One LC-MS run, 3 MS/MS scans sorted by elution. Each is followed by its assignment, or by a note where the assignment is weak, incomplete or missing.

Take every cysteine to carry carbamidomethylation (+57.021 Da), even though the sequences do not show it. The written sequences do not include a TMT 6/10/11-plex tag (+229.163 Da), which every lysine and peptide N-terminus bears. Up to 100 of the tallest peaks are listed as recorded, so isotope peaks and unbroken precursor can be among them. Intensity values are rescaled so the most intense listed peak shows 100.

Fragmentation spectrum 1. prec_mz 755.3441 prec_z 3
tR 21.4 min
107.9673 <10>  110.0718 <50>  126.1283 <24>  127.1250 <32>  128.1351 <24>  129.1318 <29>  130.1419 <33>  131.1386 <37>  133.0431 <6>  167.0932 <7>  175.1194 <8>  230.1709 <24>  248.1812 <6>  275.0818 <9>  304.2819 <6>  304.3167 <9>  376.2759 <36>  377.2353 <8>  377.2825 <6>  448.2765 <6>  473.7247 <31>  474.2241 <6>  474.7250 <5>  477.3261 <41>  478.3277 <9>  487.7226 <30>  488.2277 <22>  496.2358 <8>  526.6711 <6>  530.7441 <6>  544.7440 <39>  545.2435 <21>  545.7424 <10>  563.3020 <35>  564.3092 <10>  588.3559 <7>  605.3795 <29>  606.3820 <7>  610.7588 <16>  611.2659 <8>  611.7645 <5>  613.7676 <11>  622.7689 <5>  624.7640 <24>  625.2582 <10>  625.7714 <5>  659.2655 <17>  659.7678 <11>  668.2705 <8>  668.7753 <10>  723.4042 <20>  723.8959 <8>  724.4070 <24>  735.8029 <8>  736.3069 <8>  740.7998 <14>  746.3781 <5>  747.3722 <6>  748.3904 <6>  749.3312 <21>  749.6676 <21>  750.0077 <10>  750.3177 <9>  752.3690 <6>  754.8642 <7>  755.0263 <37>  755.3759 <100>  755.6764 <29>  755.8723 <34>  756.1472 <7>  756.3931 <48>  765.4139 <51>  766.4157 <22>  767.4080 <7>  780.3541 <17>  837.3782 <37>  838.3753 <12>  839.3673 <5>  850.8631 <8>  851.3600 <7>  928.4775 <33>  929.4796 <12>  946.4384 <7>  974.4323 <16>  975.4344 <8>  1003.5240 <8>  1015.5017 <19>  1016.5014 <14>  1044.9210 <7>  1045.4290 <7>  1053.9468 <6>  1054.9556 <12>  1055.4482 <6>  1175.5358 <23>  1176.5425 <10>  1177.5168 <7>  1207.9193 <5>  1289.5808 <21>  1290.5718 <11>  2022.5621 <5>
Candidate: FADGCGHNCSYCQTK via the M+1 peak [99%]
Formula: C88[13C]8H145N25[15N]2O30S3; Monoisotopic mass: 2262.0022 Da; Bond coverage: 13 of 14; Measured neutral mass: 2263.010 Da (M+1 peak); Order taken from the database: G4-C5
Peak labels: 376.2759: y1 | 477.3261: y2 | 605.3795: y3 | 765.4139: y4 | 928.4775: y5 | 1015.5017: y6 | 1175.5358: y7 | 1289.5808: y8 | 850.8631: y12^2 | 377.2353: b1 | 448.2765: b2 | 563.3020: b3 | 780.3541: b5 | 837.3782: b6 | 974.4323: b7 | 487.7226: b7^2 | 544.7440: b8^2 | 624.7640: b9^2 | 668.2705: b10^2 | 588.3559: y3-NH3 | 748.3904: y4-NH3 | 659.2655: b10-H2O^2 | 740.7998: b11-H2O^2 | 946.4384: a7 | 749.3312: parent-NH3^3 | 275.0818: internal NC | 110.0718: imm(H) | 133.0431: imm(C(cam)) | 230.1709: cleaved tag | 126.1283: tag reporter | 127.1250: tag reporter | 128.1351: tag reporter | 129.1318: tag reporter | 130.1419: tag reporter | 131.1386: tag reporter | 377.2825: y1+i | 478.3277: y2+i | 488.2277: b7^2+i | 545.2435: b8^2+i | 545.7424: b8^2+2i | 564.3092: b3+i | 606.3820: y3+i | 659.7678: b10-H2O^2+i | 668.7753: b10^2+i | 749.6676: parent-NH3^3+i | 750.0077: parent-NH3^3+2i | 766.4157: y4+i | 838.3753: b6+i | 851.3600: y12^2+i | 929.4796: y5+i | 975.4344: b7+i | 1016.5014: y6+i | 1176.5425: y7+i

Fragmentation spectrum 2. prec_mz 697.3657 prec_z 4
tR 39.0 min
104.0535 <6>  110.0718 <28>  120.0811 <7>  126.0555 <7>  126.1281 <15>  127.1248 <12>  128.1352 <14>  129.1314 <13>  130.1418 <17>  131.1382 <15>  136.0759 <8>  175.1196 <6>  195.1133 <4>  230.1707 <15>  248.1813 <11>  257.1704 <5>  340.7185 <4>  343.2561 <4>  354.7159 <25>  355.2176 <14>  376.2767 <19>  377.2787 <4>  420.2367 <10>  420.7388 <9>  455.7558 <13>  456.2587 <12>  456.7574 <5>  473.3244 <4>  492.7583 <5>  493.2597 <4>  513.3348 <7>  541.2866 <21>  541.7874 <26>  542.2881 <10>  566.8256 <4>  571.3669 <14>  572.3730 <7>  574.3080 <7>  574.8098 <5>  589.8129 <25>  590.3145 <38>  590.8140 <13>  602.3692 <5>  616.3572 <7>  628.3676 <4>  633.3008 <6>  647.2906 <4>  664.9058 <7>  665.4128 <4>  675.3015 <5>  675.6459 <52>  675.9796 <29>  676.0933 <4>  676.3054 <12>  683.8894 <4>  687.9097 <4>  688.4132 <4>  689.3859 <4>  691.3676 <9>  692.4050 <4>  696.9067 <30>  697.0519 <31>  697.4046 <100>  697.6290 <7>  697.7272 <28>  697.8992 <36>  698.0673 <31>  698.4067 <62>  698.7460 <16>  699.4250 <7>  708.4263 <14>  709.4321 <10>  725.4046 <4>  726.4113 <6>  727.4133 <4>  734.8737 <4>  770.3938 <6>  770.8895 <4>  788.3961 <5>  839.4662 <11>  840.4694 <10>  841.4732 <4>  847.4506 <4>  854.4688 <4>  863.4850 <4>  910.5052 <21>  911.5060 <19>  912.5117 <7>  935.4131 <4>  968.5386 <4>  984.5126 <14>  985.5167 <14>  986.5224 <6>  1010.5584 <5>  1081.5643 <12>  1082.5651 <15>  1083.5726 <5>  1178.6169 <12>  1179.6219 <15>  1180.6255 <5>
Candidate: NTLFGTFHVAHSSSLDDVDHK via the M+1 peak [75%]; alternatively something unlisted [25%]
Measured neutral mass: 2785.434 Da (M+1 peak)
Peak labels: 376.2767: y1 | 513.3348: y2 | 257.1704: y2^2 | 628.3676: y3 | 734.8737: y11^2 | 770.3938: y12^2 | 863.4850: b6 | 1010.5584: b7 | 574.3080: b8^2 | 110.0718: imm(H) | 120.0811: imm(F) | 230.1707: cleaved tag | 126.1281: tag reporter | 127.1248: tag reporter | 128.1352: tag reporter | 129.1314: tag reporter | 130.1418: tag reporter | 131.1382: tag reporter | 377.2787: y1+i | 574.8098: b8^2+i | 770.8895: y12^2+i

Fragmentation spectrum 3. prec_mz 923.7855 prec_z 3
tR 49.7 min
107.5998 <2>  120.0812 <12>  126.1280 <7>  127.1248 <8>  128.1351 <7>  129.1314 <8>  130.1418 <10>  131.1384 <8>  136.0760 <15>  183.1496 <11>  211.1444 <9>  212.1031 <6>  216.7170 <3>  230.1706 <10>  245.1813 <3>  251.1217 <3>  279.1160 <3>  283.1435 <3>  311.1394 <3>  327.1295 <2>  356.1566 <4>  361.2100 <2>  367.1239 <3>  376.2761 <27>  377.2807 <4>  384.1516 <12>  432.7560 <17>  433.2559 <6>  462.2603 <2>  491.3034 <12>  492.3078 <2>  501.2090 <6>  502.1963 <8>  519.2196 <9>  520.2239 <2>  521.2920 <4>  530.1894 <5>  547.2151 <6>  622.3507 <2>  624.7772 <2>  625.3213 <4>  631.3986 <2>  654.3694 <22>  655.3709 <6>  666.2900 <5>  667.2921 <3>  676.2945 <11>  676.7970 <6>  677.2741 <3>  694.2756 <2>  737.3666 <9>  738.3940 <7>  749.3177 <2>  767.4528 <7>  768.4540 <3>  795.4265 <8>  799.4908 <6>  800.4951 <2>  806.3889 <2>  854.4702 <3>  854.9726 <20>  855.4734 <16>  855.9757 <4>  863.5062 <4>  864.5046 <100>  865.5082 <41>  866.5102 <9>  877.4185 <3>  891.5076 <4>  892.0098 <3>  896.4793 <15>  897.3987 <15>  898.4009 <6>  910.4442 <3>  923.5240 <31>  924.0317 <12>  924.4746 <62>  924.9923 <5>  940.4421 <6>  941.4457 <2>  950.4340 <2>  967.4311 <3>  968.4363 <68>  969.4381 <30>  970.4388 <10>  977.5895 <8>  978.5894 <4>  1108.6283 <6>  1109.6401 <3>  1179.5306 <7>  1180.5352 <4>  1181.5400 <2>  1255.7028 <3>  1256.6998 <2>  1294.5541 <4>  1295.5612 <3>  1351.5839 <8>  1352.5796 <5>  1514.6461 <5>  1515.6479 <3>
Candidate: YQTDCAPNN(+0.98)GYFMIPLYDK [98%]
Formula: C120[13C]8H187N25[15N]2O37S2; Monoisotopic mass: 2768.3232 Da; Precursor error: +4.1 ppm; Bond coverage: 15 of 18; Measured neutral mass: 2768.335 Da; Order taken from the database: Y1-Q2, T3-D4, P7-N8
Peak labels: 376.2761: y1 | 491.3034: y2 | 654.3694: y3 | 767.4528: y4 | 864.5046: y5 | 432.7560: y5^2 | 977.5895: y6 | 1108.6283: y7 | 1255.7028: y8 | 738.3940: y10^2 | 521.2920: b2 | 737.3666: b4 | 897.3987: b5 | 968.4363: b6 | 1179.5306: b8 | 1294.5541: b9 | 1351.5839: b10 | 1514.6461: b11 | 950.4340: b6-H2O | 940.4421: a6 | 183.1496: internal IP-CO | 211.1444: internal IP | 212.1031: internal PN | 251.1217: internal FM-CO | 279.1160: internal FM | 283.1435: internal YF-CO | 311.1394: internal YF | 327.1295: internal PNN(+0.98) | 384.1516: internal PNN(+0.98)G | 547.2151: internal PNN(+0.98)GY | 120.0812: imm(F) | 136.0760: imm(Y) | 230.1706: cleaved tag | 126.1280: tag reporter | 127.1248: tag reporter | 128.1351: tag reporter | 129.1314: tag reporter | 130.1418: tag reporter | 131.1384: tag reporter | 377.2807: y1+i | 433.2559: y5^2+i | 492.3078: y2+i | 655.3709: y3+i | 768.4540: y4+i | 865.5082: y5+i | 866.5102: y5+2i | 898.4009: b5+i | 941.4457: a6+i | 969.4381: b6+i | 970.4388: b6+2i | 978.5894: y6+i | 1109.6401: y7+i | 1180.5352: b8+i | 1181.5400: b8+2i | 1256.6998: y8+i | 1295.5612: b9+i | 1352.5796: b10+i | 1515.6479: b11+i

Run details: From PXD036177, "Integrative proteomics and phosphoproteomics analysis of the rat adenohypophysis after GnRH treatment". The sample under study is from Rattus norvegicus. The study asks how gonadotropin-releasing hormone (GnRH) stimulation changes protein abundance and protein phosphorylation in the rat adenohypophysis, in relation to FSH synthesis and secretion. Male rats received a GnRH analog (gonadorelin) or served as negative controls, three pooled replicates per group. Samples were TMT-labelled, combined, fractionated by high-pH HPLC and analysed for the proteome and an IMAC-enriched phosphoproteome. Protein cleavage by trypsin. Setup: Q Exactive HF, HCD.